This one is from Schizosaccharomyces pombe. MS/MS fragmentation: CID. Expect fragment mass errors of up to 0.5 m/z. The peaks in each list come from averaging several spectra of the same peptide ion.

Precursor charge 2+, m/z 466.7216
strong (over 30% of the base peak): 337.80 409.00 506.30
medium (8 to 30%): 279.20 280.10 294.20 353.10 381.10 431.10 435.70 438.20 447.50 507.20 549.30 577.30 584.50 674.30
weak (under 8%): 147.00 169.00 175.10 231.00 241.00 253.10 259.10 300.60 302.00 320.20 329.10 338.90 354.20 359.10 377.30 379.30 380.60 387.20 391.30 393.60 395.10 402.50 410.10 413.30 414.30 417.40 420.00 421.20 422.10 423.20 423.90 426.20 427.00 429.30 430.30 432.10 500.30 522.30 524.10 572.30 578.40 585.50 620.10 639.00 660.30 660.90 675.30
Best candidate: EEPAPDFK 99%
Modifications: none
Monoisotopic mass: 931.4287 Da
Explained intensity: 44%
Protein: Vesicle-associated membrane protein-associated protein scs2 (scs2, O60119)
Location: 71-78
Order not fixed by the main ion series: P5-D6, F7-K8
Fragment assignments:
ion	m/z
b2-H2O	241.00
b2	259.10
y2	294.20
y6++	337.80
y4	506.30
y4 iso1	507.20
y5	577.30
y5 iso1	578.40
y6	674.30
y6 iso1	675.30